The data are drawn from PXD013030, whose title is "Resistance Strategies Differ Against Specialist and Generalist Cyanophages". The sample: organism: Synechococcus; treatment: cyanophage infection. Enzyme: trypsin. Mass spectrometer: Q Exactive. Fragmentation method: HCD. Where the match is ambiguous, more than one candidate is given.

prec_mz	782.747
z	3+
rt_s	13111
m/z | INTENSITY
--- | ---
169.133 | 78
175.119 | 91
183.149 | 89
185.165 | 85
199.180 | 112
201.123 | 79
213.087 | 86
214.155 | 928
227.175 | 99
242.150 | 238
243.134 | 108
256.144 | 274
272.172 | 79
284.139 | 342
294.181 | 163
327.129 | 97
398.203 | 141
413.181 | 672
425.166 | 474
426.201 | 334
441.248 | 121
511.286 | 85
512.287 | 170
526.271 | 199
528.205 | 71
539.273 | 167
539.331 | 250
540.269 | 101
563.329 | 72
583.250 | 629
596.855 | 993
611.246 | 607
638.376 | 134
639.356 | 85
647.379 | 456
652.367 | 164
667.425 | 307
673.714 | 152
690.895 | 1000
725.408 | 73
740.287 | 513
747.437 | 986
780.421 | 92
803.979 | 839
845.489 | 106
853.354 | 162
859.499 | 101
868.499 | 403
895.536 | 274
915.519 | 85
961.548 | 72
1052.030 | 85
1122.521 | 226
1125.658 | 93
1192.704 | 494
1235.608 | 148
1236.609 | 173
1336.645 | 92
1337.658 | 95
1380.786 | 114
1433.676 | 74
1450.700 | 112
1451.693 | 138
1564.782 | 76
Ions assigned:
175.119 y(1)
272.172 y(2)
539.331 y(5)
667.425 y(6)
895.536 y(8)
1192.704 y(11)
596.855 y(11) 2+
647.379 y(12) 2+
1380.786 y(13)
690.895 y(13) 2+
747.437 y(14) 2+
803.979 y(15) 2+
868.499 y(16) 2+
961.548 y(17) 2+
673.714 y(18) 3+
213.087 b(2)
425.166 b(4)
611.246 b(5)
740.287 b(6)
1451.693 b(13)
1564.782 b(14)
638.376 y(12)-H2O 2+
859.499 y(16)-H2O 2+
583.250 a(5)
199.180 LI-CO internal
201.123 IS internal
227.175 LI internal
243.134 EL internal
256.144 PW-CO internal
284.139 PW internal
413.181 PWE internal
528.205 DPWE internal
Leading candidate: [Gln->pyro-Glu]-QTDPWELISTPTVLDKPVAPR
Assignment confidence: 99%
Formula: C107H168N26O33 | Calculated mass: 2345.2267 Da | Explained intensity: 69% | Bonds covered: 15 of 20 | Measured neutral mass: 2345.219 Da